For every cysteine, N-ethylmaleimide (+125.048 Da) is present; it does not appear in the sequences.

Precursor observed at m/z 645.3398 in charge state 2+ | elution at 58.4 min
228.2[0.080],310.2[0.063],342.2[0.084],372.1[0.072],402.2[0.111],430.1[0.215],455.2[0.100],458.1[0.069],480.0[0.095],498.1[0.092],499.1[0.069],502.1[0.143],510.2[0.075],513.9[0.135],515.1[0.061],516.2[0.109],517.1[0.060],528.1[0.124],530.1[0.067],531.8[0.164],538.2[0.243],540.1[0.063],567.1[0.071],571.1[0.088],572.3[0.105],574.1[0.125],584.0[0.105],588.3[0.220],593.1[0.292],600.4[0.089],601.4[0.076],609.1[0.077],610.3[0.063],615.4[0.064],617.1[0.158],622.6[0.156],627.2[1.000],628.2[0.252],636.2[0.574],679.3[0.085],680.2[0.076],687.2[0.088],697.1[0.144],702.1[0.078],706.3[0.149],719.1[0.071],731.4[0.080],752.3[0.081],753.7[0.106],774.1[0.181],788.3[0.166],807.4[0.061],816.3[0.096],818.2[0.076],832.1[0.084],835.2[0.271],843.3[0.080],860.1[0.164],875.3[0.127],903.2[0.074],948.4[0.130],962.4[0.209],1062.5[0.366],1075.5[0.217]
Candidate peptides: {"NINLEIYPGEK": "confident"}
Modifications: none
Precursor mass error: -1.0 ppm
Share of listed intensity explained: 35%
Cleavages seen: 7 of 10
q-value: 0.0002
Observed mass: 1288.665 Da
Assignments:
228.2,b2
342.2,b3
430.1,y4
455.2,b4
531.8,y9++
567.1,b5-NH3
584.0,b5
588.3,y10++
593.1,y5
636.2,p-H2O++
679.3,b6-H2O
697.1,b6
706.3,y6
818.2,y7-NH3
835.2,y7
843.3,b7-NH3
948.4,y8
1062.5,y9

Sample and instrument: Digested with trypsin. Data were collected with CID fragmentation on Orbitrap Fusion Lumos. Fragment m/z values are accurate only to about 0.5.